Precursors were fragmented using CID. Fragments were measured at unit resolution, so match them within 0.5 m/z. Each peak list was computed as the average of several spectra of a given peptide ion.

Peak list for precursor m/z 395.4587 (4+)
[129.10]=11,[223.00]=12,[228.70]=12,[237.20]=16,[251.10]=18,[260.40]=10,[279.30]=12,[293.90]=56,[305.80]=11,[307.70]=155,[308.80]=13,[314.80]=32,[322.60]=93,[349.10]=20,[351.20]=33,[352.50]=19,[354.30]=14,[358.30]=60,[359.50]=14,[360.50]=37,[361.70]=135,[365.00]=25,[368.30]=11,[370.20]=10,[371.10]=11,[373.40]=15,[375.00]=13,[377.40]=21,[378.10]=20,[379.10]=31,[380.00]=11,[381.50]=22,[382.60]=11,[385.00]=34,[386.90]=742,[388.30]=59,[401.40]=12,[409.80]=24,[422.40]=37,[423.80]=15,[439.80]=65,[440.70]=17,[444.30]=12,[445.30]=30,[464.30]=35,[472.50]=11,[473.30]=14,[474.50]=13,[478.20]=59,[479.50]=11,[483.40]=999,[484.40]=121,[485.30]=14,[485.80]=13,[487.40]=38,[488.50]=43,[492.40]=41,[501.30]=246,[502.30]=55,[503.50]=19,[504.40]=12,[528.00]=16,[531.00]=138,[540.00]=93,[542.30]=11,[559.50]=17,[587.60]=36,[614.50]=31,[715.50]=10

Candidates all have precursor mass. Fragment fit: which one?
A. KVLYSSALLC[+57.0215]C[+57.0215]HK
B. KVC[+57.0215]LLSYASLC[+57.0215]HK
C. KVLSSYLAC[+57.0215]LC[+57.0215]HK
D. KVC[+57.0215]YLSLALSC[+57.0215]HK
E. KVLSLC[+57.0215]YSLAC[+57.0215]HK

Option B. Looking at matched b and y ions, we get 8 for A, 19 for B, 7 for C, 10 for D and 11 for E.

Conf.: almost certain, 99%
What each peak is:
* 307.70 = b5(2+)
* 322.60 = y8(3+) or y5(2+)
* 351.20 = b6(2+)
* 358.30 = y6(2+)
* 388.30 = b3
* 439.80 = y7(2+)
* 483.40 = y8(2+)
* 501.30 = b4
* 502.30 = b4+i
* 531.00 = y9-H2O(2+)
* 540.00 = y9(2+)
* 614.50 = b5